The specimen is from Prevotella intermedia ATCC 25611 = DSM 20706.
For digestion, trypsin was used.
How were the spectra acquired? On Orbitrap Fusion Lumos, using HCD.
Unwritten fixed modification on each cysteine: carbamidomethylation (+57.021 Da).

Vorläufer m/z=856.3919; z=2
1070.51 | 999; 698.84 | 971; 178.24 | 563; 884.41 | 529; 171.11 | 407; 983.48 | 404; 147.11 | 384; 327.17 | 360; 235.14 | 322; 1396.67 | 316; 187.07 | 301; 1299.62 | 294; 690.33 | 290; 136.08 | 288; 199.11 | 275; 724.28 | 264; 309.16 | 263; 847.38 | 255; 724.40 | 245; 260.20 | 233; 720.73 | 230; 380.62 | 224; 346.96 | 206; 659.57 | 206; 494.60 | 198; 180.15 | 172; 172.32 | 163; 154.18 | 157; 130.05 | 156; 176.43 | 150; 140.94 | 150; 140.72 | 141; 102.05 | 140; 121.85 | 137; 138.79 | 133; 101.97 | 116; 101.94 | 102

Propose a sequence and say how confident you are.
EGEPTQSVDNHEEIK (confidence 99%)

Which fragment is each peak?
1070.51 = y9+ | 698.84 = y12++ | 884.41 = y7+ | 171.11 = int(PT-CO) | 983.48 = y8+ | 147.11 = y1+ | 327.17 = int(PTQ) | 1396.67 = y12+ | 187.07 = b2+ | 1299.62 = y11+ | 690.33 = y12-NH3++ | 199.11 = int(PT) | 309.16 = int(PTQ-H2O) | 847.38 = parent-H2O++ | 260.20 = y2+ | 102.05 = a1+

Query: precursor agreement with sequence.
Error in ppm: -0.2 (calculated m/z 856.3921).